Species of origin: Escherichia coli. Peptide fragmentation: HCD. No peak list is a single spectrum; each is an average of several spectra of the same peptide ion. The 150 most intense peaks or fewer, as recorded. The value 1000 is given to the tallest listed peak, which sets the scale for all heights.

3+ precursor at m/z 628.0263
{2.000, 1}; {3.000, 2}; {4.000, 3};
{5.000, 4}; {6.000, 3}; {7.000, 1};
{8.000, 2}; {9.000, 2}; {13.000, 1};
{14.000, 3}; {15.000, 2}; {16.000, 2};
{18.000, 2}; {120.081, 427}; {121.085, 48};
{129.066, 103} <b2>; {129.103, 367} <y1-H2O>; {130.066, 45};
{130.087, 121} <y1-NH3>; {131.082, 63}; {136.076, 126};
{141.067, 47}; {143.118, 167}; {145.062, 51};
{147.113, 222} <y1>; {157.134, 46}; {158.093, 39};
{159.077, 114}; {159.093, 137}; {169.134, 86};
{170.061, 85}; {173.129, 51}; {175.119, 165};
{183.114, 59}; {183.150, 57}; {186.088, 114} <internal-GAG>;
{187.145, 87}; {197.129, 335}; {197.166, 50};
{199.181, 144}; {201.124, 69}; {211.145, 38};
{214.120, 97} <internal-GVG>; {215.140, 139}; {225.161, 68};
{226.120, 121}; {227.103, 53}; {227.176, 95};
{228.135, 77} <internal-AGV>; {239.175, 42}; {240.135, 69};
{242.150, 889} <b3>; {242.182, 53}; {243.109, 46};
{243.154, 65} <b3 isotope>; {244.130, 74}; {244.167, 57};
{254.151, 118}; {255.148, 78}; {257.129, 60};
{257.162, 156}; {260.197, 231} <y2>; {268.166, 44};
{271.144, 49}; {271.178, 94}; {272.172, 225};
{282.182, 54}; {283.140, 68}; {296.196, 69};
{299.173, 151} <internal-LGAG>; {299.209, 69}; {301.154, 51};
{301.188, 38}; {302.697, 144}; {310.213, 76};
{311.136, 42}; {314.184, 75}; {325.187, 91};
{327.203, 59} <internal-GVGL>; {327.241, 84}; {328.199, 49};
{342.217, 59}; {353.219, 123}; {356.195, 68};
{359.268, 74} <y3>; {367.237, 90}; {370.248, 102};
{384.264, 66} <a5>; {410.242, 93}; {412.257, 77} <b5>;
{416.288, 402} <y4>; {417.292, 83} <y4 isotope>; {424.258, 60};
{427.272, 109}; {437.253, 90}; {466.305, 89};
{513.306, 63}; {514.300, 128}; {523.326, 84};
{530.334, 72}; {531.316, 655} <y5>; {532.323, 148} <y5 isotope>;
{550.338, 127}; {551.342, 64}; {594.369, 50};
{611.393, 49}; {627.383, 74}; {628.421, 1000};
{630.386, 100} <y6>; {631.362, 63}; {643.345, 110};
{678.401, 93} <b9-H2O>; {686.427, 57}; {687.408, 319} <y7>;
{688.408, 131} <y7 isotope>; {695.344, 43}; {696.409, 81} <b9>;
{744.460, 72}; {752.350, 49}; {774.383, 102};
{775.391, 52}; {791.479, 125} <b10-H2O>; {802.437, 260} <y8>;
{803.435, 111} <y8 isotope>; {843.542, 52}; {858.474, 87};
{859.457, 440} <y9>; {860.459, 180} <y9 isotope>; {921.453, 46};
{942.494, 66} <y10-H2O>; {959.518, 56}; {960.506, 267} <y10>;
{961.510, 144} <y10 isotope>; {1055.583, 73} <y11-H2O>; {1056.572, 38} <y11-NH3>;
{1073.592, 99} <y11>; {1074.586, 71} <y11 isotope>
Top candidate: GALLGAGVGLLTGN[Deamidated]GVN[Deamidated]GVLK, very strong, 99%
Explained intensity: 44% | Backbone bonds with an ion: 15 of 20 | Source protein: UPF0757 protein YmgG (ymgG, Q7DFV3)